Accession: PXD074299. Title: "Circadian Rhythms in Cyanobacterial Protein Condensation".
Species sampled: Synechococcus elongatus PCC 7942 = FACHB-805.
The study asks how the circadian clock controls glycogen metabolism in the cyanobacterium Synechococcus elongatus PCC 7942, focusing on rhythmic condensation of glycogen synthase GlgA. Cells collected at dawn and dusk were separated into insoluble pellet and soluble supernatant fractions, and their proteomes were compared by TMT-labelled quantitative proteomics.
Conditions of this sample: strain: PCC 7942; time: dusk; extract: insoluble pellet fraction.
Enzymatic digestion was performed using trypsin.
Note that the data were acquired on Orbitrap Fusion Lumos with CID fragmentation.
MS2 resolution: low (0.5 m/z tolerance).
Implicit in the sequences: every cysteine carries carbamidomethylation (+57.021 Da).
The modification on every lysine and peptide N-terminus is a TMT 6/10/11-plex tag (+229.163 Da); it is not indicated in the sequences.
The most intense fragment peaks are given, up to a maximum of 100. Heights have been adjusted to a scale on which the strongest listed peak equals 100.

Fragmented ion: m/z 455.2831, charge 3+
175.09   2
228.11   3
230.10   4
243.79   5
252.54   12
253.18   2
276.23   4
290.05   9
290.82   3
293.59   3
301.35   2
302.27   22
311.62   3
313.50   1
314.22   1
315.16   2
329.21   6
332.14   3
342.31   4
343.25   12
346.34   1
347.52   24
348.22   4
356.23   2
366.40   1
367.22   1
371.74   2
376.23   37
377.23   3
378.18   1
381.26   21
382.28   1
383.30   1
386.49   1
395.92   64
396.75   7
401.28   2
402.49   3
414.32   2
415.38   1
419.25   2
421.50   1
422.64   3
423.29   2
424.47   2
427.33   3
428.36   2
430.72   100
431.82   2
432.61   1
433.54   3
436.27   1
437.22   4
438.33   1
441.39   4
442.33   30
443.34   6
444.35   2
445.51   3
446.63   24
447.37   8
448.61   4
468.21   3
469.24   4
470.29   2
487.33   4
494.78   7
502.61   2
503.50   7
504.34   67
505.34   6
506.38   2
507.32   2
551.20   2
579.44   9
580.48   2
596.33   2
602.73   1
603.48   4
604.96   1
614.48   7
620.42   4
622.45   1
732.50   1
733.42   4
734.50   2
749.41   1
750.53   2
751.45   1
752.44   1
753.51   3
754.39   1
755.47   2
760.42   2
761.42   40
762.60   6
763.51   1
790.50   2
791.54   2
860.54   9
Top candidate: AIEAFVQK (0.99)
Elemental formula: C58[13C]8H108N12[15N]2O16 | Precursor mass error: -0.2 ppm | Protein match: Branched-chain-amino-acid aminotransferase (ilvE, Q31PG0) | Protein's organism: Synechococcus elongatus | Observed mass: 1362.827 Da | Stretches of unproven order: A1-A4
Assignments:
| m/z | ion |
|---|---|
| 252.54 | y2++ |
| 302.27 | y3++ |
| 376.23 | y1 |
| 377.23 | y1 M+1 |
| 381.26 | b5++ |
| 430.72 | b6++ |
| 487.33 | y2-NH3 |
| 494.78 | b7++ |
| 504.34 | y2 |
| 505.34 | y2 M+1 |
| 596.33 | b4-H2O |
| 603.48 | y3 |
| 614.48 | b4 |
| 761.42 | b5 |
| 762.60 | b5 M+1 |
| 860.54 | b6 |